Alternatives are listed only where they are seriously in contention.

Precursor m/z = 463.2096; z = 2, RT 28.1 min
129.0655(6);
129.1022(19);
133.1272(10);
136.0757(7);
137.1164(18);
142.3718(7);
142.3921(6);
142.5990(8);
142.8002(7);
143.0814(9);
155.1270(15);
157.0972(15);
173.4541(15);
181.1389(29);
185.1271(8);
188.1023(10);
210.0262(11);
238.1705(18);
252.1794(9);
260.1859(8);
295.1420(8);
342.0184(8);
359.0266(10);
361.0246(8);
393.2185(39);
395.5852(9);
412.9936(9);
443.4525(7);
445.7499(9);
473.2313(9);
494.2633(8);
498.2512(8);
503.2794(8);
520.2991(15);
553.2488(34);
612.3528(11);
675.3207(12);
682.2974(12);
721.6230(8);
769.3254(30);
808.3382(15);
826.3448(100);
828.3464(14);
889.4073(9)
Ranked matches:
#1 VGSEC[Carbamidomethyl]PDR[Label:13C(6)] (prob. 99%)
Modifications: carbamidomethylation on C5 and a heavy SILAC label on R8 | Theoretical neutral mass: 924.4067 Da | Precursor error: -2.2 ppm | Bond coverage: 6 of 7 | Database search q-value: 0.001 | Protein: Isoform 3 of Polyadenylate-binding protein 4 (PABPC4, Q13310-3) | Location: 484-491 | Observed mass: 924.405 Da
Peak assignments:
- a2, 129.1022
- b2, 157.0972
- y1, 181.1389
- y3, 393.2185
- y4, 553.2488
- y5, 682.2974
- y6, 769.3254
- y7-18, 808.3382
- y7, 826.3448

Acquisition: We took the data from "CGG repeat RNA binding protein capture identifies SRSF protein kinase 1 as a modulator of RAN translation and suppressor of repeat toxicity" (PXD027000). The sample comes from Homo sapiens. Sample details: strain: HEK293T; material: cells; extract: FLAG pull-down of PP7-tagged RNA. The sample was digested using trypsin. The spectra come from Orbitrap Fusion, and fragmentation was by HCD.